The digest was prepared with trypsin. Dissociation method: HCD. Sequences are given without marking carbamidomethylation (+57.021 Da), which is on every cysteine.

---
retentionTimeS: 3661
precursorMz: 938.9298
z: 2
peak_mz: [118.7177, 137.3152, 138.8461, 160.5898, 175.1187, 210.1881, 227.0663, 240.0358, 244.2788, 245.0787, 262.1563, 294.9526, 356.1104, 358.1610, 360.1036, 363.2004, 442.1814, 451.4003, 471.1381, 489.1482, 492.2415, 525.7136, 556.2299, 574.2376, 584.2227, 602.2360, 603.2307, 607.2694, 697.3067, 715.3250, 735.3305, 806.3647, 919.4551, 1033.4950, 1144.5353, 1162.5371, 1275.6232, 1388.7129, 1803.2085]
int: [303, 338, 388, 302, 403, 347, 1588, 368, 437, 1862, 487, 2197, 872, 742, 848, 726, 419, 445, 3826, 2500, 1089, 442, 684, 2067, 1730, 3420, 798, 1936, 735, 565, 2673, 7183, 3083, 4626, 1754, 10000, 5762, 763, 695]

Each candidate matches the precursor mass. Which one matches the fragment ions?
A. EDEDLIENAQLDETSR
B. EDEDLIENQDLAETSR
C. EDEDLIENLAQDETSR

EDEDLIENLAQDETSR, candidate C. Matches (b and y ions) = 13 for A, 12 for B and 15 for C.

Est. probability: 0.99
Peak assignments: 175.1187 y1; 363.2004 y3; 492.2415 y4; 607.2694 y5; 735.3305 y6; 806.3647 y7; 919.4551 y8; 1033.4950 y9; 1162.5371 y10; 1275.6232 y11; 1388.7129 y12; 245.0787 b2; 489.1482 b4; 602.2360 b5; 715.3250 b6; 1144.5353 y10-H2O; 227.0663 b2-H2O; 356.1104 b3-H2O; 471.1381 b4-H2O; 584.2227 b5-H2O; 697.3067 b6-H2O; 574.2376 a5; 358.1610 int EDL; 360.1036 int DED